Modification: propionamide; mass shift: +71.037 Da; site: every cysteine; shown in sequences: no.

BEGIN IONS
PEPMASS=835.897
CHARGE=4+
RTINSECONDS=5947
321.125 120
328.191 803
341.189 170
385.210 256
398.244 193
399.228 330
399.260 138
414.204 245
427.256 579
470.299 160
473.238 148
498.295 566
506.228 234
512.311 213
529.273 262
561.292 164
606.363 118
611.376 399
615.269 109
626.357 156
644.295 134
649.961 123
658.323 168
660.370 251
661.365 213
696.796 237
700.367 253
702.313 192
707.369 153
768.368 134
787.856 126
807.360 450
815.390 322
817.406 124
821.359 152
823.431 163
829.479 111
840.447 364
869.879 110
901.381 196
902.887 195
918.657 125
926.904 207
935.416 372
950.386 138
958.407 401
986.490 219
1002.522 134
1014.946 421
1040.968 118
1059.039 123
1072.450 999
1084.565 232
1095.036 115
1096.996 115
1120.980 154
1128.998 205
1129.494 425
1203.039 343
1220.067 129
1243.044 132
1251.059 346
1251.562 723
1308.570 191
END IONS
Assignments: 328.191: b3; 341.189: y3; 399.260: a4; 427.256: b4; 470.299: a5; 473.238: internal DPFI; 498.295: b5; 529.273: y5; 611.376: b6; 615.269: y10++; 644.295: y6; 696.796: y11++; 700.367: internal PFIDLN; 807.360: y7; 823.431: b8-NH3; 840.447: b8; 901.381: y14++; 935.416: y8; 958.407: y15++; 1014.946: y16++; 1072.450: y17++; 1084.565: b10; 1096.996: y18-CH4SO++; 1128.998: y18++; 1129.494: y18++ iso1; 1251.059: y20++; 1251.562: y20++ iso1; 1308.570: y21++
Best candidate: VDIVAINDPFIDLNYM[+15.9949]VYM[+15.9949]FQYDSTHGK
Conf.: 0.99
Mods: oxidation on M16 and oxidation on M19; Monoisotopic mass: 3339.5468 Da; Share of listed intensity explained: 60%; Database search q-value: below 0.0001; Protein match: Glyceraldehyde-3-phosphate dehydrogenase (GAPDH, P04406); Location: 28-55; Taxon: Homo sapiens; Precursor neutral mass: 3339.559 Da; Residues whose order the peaks leave open: V1-I3, P9-F10, Y15-V17, M19-F20, S24-T25, H26-K28

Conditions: Sample species: Homo sapiens. Experimental condition: material: cerebral cortex; clinical group: Alzheimer disease; extract: sarkosyl-insoluble fraction. Digestion was done with trypsin. The instrument was timsTOF Pro.